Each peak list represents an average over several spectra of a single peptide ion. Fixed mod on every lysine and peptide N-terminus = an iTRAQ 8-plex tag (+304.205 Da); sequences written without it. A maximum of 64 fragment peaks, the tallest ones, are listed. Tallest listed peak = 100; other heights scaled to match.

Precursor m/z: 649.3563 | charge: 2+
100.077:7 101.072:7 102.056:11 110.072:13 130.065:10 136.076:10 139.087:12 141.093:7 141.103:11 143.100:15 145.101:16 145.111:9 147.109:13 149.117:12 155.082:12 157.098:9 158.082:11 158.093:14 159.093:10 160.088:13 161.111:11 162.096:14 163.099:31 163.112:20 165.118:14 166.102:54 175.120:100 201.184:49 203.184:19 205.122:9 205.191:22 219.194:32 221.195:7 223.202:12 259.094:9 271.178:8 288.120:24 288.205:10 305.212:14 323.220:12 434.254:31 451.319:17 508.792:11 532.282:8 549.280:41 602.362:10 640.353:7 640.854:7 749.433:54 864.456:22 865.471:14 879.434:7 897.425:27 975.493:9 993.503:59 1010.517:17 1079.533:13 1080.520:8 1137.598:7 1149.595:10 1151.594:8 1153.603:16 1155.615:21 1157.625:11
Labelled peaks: 102.056 [immonium E], 158.093 [y(1)-NH3], 175.120 [y(1)], 271.178 [y(2)-NH3], 288.205 [y(2)], 305.212 [whole tag], 434.254 [b(1)], 549.280 [b(2)], 602.362 [y(5)], 640.353 [p-H2O++], 640.854 [p-NH3++], 749.433 [y(6)], 864.456 [y(7)], 865.471 [y(7) iso1], 879.434 [b(5)-H2O], 897.425 [b(5)], 993.503 [b(6)-NH3], 1010.517 [b(6)]
Candidate sequences: {"EDFSNLIR": 0.99}
PTMs: only the fixed ones | Matched intensity: 40% | Protein match: Chromosomal replication initiator protein DnaA (dnaA, P03004) | Species: Escherichia coli | Residues whose order the peaks leave open: S4-N5

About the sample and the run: The sample was prepared from Escherichia coli. MS2 fragmentation method: HCD.